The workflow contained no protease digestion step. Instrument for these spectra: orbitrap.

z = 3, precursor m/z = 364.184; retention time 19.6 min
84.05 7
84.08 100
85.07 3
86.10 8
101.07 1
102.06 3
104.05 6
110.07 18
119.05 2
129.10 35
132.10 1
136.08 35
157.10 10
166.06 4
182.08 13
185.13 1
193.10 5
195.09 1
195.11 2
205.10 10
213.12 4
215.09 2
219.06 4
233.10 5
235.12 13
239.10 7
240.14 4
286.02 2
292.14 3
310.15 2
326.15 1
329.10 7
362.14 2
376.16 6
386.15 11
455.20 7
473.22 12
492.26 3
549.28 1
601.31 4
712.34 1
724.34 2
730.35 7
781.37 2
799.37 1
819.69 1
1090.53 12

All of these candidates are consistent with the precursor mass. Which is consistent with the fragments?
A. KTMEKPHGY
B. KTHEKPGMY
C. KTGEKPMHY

Answer: A, KTMEKPHGY. The b and y ion matches total 6 for A, 2 for B and 1 for C.

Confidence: 99%
Labelled peaks:
- 84.05: immonium E-H2O
- 84.08: immonium K-NH3
- 102.06: immonium E
- 104.05: immonium M
- 110.07: immonium H
- 136.08: immonium Y
- 182.08: y1
- 213.12: b2-NH3
- 239.10: y2
- 292.14: internal-PHG
- 362.14: internal-TME
- 376.16: y3
- 455.20: y4-H2O
- 473.22: y4
- 492.26: internal-EKPH
- 601.31: y5
- 712.34: y6-H2O
- 730.35: y6
- 1090.53: precursor